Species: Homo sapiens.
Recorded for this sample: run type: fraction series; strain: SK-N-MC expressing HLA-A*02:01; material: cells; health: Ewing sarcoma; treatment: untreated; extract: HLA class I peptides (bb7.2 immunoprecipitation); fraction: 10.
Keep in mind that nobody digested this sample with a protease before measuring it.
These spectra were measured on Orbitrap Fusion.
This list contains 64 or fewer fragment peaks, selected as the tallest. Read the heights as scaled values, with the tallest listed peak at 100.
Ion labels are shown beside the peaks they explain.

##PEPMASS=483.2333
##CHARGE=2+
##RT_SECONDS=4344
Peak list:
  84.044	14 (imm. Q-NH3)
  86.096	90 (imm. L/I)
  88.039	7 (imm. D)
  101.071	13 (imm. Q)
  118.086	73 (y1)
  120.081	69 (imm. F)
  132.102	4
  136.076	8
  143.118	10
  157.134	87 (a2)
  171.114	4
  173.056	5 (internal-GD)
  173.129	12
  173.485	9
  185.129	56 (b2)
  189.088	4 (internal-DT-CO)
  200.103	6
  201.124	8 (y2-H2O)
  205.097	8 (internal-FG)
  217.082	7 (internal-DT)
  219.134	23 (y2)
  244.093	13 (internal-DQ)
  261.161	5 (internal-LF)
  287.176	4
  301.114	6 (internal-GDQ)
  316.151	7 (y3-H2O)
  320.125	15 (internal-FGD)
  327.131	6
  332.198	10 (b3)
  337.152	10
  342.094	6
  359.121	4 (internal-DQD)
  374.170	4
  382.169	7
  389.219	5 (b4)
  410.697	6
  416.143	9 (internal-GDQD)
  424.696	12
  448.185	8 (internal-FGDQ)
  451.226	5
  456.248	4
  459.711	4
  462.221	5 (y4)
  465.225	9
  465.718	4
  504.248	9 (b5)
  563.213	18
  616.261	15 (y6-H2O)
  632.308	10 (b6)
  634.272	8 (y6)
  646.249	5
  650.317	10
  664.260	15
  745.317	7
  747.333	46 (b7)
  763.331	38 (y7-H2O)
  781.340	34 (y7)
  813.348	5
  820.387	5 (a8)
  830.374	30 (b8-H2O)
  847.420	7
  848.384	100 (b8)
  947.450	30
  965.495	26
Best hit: ALFGDQDTV (near certain, 99%)
Modifications: none
Monoisotopic mass: 964.4502 Da
Error: +1.9 ppm
Explained intensity: 77%
Backbone bonds with an ion: 7 of 8
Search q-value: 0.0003
Neutral mass: 964.452 Da